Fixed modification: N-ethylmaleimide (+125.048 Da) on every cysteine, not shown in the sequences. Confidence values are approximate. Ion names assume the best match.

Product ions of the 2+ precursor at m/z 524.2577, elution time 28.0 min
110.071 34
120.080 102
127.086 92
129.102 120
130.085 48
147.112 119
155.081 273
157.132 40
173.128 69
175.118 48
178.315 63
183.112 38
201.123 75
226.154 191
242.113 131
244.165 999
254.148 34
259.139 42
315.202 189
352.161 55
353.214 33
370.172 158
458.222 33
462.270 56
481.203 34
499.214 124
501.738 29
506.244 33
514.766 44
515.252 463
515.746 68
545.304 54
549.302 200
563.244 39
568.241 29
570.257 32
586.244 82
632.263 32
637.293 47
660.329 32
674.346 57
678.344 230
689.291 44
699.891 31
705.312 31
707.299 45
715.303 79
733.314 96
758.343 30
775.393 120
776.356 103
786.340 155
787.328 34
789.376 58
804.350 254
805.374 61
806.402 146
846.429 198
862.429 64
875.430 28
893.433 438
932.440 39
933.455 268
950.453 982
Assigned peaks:
  147.11 y1 +K
  244.17 y2 +P
  315.20 y3 +A
  462.27 y4 +F
  549.30 y5 +S
  678.34 y6 +E
  806.40 y7 +Q
  893.43 y8 +S
  950.45 y9 +G
  155.08 b2 +PG
  242.11 b3 +S
  370.17 b4 +Q
  499.21 b5 +E
  586.24 b6 +S
  733.31 b7 +F
  804.35 b8 +A
  129.10 y1-18
  130.09 y1-17
  226.15 y2-18
  660.33 y6-18
  789.38 y7-17
  875.43 y8-18
  932.44 y9-18
  352.16 b4-18
  481.20 b5-18
  715.30 b7-18
  786.34 b8-18
  787.33 b8-17
  127.09 a2
  776.36 a8
  515.25 parent-18(2+)
  515.75 parent-17(2+)
  120.08 Imm-F
Proposed peptide: PGSQESFAPK (confident)
PTMs: none | Theoretical neutral mass: 1046.5033 Da | Error: -2.3 ppm | Bonds covered: 9 of 9 | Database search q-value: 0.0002

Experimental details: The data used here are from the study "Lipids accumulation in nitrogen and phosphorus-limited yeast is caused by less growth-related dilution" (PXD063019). Species listed for the study: Yarrowia lipolytica and Rhodotorula toruloides. Conditions of this sample: strain: IFO0880; material: cells; method: label-free data-dependent acquisition, Orbitrap Fusion Lumos. Proteins were proteolysed with trypsin. Which fragmentation method? HCD.